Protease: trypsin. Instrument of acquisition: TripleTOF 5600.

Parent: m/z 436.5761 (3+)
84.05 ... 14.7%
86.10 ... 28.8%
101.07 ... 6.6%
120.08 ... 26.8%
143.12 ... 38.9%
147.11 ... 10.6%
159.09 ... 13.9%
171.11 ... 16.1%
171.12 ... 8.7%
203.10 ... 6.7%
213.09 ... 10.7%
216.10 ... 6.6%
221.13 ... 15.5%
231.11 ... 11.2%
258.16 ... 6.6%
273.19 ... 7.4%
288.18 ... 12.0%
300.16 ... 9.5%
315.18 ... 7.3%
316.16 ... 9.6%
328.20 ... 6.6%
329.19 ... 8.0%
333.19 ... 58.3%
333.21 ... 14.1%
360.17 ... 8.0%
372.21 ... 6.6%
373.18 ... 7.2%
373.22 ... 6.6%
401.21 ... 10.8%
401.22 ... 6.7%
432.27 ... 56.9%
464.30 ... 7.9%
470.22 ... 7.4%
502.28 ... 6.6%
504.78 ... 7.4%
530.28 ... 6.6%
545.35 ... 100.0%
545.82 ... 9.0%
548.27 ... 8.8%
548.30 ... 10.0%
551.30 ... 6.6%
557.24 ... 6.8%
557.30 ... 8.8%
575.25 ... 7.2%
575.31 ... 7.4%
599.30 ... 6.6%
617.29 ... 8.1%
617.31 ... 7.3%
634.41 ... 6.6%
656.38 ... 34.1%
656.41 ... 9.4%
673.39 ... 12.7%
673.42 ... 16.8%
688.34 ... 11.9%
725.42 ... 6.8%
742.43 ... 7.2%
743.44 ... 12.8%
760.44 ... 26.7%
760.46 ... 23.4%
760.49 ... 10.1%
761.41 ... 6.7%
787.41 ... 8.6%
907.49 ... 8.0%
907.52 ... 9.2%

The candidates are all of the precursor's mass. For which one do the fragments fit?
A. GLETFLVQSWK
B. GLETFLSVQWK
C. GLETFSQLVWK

Result: C, GLETFSQLVWK.

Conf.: 0.99
Labelled peaks:
ion	m/z
y4	545.35
y2	333.19
y3	432.27
a2	143.12
y5-NH3	656.38
imm. L/I	86.10
imm. F	120.08
y6	760.44
b2	171.11
y5	673.39
b4	401.21
y1	147.11
y2-NH3	316.16
b5	548.27
b6-H2O	617.29
y7	907.49
y8++	504.78
y2-H2O	315.18
y6-H2O	742.43
imm. Q	101.07
y6-NH3++	372.21